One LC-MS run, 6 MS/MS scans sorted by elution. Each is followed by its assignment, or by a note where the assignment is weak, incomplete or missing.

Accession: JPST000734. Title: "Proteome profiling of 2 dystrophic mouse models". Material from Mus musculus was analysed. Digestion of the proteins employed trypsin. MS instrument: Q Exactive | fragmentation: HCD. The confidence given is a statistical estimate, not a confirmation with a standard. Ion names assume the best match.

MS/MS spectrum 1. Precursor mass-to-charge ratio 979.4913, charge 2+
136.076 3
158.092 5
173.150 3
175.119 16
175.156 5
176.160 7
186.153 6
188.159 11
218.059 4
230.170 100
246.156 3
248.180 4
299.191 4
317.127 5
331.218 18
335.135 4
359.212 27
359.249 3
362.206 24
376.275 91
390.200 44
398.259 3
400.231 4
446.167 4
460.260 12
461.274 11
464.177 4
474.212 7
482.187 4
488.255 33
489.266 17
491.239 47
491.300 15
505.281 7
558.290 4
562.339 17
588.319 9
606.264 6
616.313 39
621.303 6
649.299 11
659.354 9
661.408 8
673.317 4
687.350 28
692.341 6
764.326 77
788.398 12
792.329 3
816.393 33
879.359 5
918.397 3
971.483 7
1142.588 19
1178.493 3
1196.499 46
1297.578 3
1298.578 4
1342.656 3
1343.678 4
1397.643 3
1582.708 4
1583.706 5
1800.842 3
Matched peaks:
230.170	intact tag
331.218	a1
359.212	b1
359.249	y1-NH3
376.275	y1
460.260	a2
482.187	int. PD(-18.01)GTE
488.255	b2
491.300	y2
562.339	y3
588.319	a3
616.313	b3
659.354	a4
661.408	y4
687.350	b4
788.398	a5
816.393	b5
1142.588	y9
1297.578	b10
1298.578	b10 isotope
1342.656	y11
1582.708	b13
1583.706	b13 isotope
First choice: (+229.16)-EEQAEPD(-18.01)GTEVADK(+229.16)
Probability: 70%
Next best: (+229.16)-EEQAEPDGTE(-18.01)VADK(+229.16) [10%]; (+229.16)-EEQAEPDGT(-18.01)EVADK(+229.16) [5%]; something else [15%]
The doubt is over which residue is modified.

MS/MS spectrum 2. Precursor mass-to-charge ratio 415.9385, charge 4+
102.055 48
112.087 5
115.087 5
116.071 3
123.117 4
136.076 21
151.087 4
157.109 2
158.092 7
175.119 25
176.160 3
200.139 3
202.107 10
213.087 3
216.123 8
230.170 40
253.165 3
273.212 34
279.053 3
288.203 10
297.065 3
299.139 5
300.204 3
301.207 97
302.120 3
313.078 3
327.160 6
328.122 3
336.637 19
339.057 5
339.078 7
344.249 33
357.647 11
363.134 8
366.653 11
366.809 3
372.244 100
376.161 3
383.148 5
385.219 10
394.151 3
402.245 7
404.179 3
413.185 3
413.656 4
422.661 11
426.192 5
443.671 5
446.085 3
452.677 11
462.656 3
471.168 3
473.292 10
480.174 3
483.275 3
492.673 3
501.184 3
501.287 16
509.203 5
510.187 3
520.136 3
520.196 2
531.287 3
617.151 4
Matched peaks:
102.055	imm(E)
112.087	imm(R-NH3)
136.076	imm(Y)
157.109	y1-H2O
158.092	y1-NH3
175.119	y1
213.087	int. PD
230.170	intact tag
273.212	a1
288.203	y2
301.207	b1
344.249	a2
357.647	y5-H2O 2+
366.653	y5 2+
372.244	b2
385.219	y3-NH3
402.245	y3
446.085	int. DYE(+37.95)
473.292	a3
483.275	b3-H2O
501.287	b3
First choice: (+229.16)-AAEPDTDYENLR plus a calcium ion in place of two protons (+37.947 Da), site not determined
Probability: 90%

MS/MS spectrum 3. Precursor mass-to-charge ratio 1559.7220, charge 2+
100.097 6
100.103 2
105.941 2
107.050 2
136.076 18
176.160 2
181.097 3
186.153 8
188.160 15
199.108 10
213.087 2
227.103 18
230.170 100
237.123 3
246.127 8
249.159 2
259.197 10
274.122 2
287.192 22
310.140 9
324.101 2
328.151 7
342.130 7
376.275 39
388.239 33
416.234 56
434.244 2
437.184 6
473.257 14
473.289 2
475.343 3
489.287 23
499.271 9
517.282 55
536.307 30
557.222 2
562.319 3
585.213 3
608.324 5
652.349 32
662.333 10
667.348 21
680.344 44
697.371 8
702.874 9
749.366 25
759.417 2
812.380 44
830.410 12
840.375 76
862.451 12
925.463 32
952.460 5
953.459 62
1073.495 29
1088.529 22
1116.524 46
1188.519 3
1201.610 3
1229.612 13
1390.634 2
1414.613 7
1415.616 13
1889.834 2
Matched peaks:
136.076	imm(Y)
199.108	int. PE-CO
227.103	int. PE
230.170	intact tag
246.127	int. C(+57.02)L-CO
259.197	a1
274.122	int. C(+57.02)L
287.192	b1
310.140	int. PET-H2O
324.101	int. YC(+57.02)
328.151	int. PET
342.130	int. PED
376.275	y1
388.239	a2
416.234	b2
437.184	int. YC(+57.02)L
489.287	a3
499.271	b3-H2O
517.282	b3
536.307	y2
585.213	int. PEDGGE
652.349	a4
662.333	b4-H2O
667.348	y3
680.344	b4
812.380	a5
830.410	y4
840.375	b5
925.463	a6
953.459	b6
1073.495	y7
1088.529	a7
1116.524	b7
1188.519	y8
1201.610	a8
1229.612	b8
1414.613	y10
1415.616	y10 isotope
First choice: (+229.16)-GETYC(+57.02)LYLPETFPEDGGEYMC(+57.02)K(+229.16) selected as M+1
Probability: 99%

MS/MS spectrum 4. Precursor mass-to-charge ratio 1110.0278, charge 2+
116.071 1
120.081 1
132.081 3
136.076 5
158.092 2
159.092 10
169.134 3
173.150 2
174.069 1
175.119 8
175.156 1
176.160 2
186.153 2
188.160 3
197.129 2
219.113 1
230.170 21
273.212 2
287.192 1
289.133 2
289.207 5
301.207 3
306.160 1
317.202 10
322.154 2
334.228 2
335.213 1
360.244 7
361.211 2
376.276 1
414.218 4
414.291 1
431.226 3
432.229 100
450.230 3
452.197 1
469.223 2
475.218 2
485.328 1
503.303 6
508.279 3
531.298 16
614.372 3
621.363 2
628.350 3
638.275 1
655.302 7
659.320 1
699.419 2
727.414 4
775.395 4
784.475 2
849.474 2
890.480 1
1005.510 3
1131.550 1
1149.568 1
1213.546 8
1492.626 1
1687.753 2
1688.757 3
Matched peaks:
136.076	imm(Y)
158.092	y1-NH3
159.092	imm(W)
169.134	int. VP-CO
175.119	y1
197.129	int. VP
230.170	intact tag
289.133	y2-NH3
289.207	a1
306.160	y2
317.202	b1
414.218	b2-H2O
432.229	b2
452.197	y3-NH3
469.223	y3
475.218	int. PVYD
503.303	a3
531.298	b3
628.350	b4
638.275	y4-NH3
655.302	y4
699.419	a5
727.414	b5
890.480	b6
1005.510	b7
1131.550	b9-H2O
1149.568	b9
1213.546	y9
1687.753	y13
1688.757	y13 isotope
First choice: (+229.16)-SDVPVYDGSWVEWYMR selected as M+1
Probability: 99%

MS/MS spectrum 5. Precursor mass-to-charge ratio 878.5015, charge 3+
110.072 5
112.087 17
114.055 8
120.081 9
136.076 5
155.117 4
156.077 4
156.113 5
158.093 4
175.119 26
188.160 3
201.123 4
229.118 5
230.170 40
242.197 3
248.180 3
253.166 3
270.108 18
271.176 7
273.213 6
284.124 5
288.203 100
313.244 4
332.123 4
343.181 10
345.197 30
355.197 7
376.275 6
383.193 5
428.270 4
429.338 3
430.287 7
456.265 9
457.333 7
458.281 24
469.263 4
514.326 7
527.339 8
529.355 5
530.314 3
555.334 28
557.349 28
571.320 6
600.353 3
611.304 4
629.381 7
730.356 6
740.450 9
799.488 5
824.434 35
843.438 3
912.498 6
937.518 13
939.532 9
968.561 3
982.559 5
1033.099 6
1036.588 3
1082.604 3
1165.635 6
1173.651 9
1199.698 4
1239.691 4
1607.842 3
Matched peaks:
112.087	imm(R-NH3)
158.093	y1-NH3
175.119	y1
201.123	int. DI-CO
229.118	int. DI
230.170	intact tag
270.108	int. PGD
271.176	y2-NH3
284.124	int. PAD
288.203	y2
355.197	b7 2+
383.193	int. PGDI
429.338	int. K(+229.16)V-CO
456.265	b4
457.333	int. K(+229.16)V
469.263	b9 2+
514.326	y7 2+
530.314	int. GDK(+229.16)
555.334	b5
571.320	y5
600.353	y9 2+
611.304	int. PGDIVE
629.381	int. VGDK(+229.16)
824.434	b8
937.518	b9
982.559	b17 2+
1036.588	b10
1165.635	b11
1173.651	b21 2+
1199.698	y9
First choice: ARDIVPGDIVEVAVGDK(+229.16)VPADIR
Probability: 70%
Next best: ARDIVPGDIVEVAVGDK(+229.16)VPADLR [25%]
The sequence fits with Ile and with Leu.

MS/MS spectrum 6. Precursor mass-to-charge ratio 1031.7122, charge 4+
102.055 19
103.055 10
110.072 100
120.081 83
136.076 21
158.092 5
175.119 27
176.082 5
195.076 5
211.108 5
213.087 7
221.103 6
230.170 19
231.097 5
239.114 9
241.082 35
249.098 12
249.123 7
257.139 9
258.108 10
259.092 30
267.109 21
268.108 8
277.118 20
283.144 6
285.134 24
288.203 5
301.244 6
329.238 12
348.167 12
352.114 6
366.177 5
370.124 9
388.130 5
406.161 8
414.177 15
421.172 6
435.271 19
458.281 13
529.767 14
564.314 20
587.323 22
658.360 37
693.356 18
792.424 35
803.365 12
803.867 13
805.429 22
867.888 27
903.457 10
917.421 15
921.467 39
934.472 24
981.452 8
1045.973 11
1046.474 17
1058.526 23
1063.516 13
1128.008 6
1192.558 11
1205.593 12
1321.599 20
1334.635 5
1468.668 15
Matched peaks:
102.055	imm(E)
110.072	imm(H)
120.081	imm(F)
136.076	imm(Y)
158.092	y1-NH3
175.119	y1
230.170	intact tag
231.097	int. EE-CO
239.114	int. HE-CO
241.082	int. EE-H2O
249.098	int. HE-H2O
249.123	int. FE-CO
257.139	int. FH-CO
258.108	int. QE
259.092	int. EE
267.109	int. HE
277.118	int. FE
285.134	int. FH
288.203	y2
301.244	a1
329.238	b1
348.167	int. HEV-H2O
366.177	int. HEV
406.161	int. FEE
414.177	int. EFH
421.172	int. QEY
435.271	y3
458.281	b2
529.767	y8 2+
564.314	y4
587.323	b3
658.360	b4
693.356	y5
792.424	y6
803.365	b11 2+
803.867	b11 2+ isotope
805.429	b5
867.888	b12 2+
903.457	y7-H2O
917.421	b13 2+
921.467	y7
934.472	b6
981.452	b14 2+
1045.973	b15 2+
1046.474	b15 2+ isotope
1058.526	y8
1063.516	b7
1192.558	b8
1205.593	y9
1321.599	b9
1334.635	y10
1468.668	b10
First choice: (+229.16)-VEEAFEEEEFHEVQEYFEEEEFHEVEEFIR selected as M+2
Probability: 99%